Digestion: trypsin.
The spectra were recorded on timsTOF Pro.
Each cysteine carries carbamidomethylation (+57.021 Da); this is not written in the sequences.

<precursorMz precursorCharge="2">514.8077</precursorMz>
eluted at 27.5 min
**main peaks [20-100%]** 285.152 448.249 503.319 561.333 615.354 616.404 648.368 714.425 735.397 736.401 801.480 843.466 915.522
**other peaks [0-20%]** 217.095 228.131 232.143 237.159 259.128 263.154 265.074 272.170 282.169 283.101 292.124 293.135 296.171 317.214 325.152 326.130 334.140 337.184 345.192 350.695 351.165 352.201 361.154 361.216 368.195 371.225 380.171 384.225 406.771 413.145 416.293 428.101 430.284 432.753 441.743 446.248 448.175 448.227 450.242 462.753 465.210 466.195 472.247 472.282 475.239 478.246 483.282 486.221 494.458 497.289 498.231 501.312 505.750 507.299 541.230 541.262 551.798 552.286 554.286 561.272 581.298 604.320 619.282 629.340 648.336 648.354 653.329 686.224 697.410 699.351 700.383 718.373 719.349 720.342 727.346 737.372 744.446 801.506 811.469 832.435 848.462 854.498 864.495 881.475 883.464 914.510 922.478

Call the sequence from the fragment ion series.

The precursor ion (m/z 514.8077, charge 2+) has a neutral mass of 1027.601 Da.

The y series is read from the C-terminus and starts from water plus a proton (19.018):
y(n) 317.214: +298.196 = a gap that this step does not resolve
y(n) 416.293: +99.079 = V
y(n) 503.319: +87.026 = S
y(n) 616.404: +113.085 = L/I
y(n) 801.480: +185.076 = a gap consistent with A + N, or G + Q
y(n) 915.522: +114.042 = N
The whole peptide (MH+) lies 113.09 above the last y ion, matching L/I

b ladder as read from the N-terminus, with a proton (1.007) as the base:
b2 228.131: +227.124 = a gap consistent with A + R, or L/I + N, or Q + V
b3 285.152: +57.021 = G

From b 285.152, y 616.404 and the neutral mass: 128.06 = Q

Combined: LNGQLSV[298.196]. These steps give only the mass of each gap. L = Leu or Ile.

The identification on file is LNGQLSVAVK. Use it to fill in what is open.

AVK accounts for the 298.196 gap (calc. 298.200).
The whole peptide comes to 1027.603 Da, against 1027.601 measured.

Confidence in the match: firm
Annotation:
228.131: b(2)
285.152: b(3)
317.214: y(3)
371.225: LSVA internal
416.293: y(4)
503.319: y(5)
616.404: y(6)
801.480: y(8)
864.495: b(9)-18
915.522: y(9)
Probable co-eluting peptide: SGFSSISVSR/2 at m/z 513.76, with y(3) 361.216, y(4) 448.249, b(5) 466.195, y(5) 561.333, y(6) 648.368, y(7) 735.397